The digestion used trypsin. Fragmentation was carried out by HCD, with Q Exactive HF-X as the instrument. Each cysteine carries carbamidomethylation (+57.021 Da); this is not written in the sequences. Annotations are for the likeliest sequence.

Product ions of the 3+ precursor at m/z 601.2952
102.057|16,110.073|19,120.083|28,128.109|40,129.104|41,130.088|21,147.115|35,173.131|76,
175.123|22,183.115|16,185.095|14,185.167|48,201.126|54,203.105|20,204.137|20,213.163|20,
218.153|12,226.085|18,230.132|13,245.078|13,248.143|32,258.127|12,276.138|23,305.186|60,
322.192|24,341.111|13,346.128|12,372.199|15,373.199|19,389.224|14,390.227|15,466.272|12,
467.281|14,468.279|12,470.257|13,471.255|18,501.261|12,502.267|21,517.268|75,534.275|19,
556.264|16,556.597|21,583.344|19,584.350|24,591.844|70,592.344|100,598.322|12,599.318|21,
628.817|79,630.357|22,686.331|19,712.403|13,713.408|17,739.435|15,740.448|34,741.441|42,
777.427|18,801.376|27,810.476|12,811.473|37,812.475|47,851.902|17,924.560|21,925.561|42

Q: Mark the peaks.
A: 147.115: y1 +K, 204.137: y2 +G, 305.186: y3 +T, 517.268: y5 +PD, 630.357: y6 +L, 777.427: y7 +F, 628.817: y11 2+, 686.331: y12 2+ +D, 801.376: y14 2+ +TE, 851.902: y15 2+ +T, 201.126: b2 +VT, 129.104: y1-H2O, 130.088: y1-NH3, 183.115: b2-H2O, 173.131: a2, 346.128: int. TED, 102.057: E immonium, 110.073: H immonium, 120.083: F immonium

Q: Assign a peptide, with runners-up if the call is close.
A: VTTEDPMNHFLPDTGK, very strong
Likely interfering peptide: QFLAGVLSHAR, charge 2, m/z 599.85; its peaks: 175.123: y1, 276.138: b2, 389.224: b3, 470.257: y4, 583.344: y5, 739.435: y7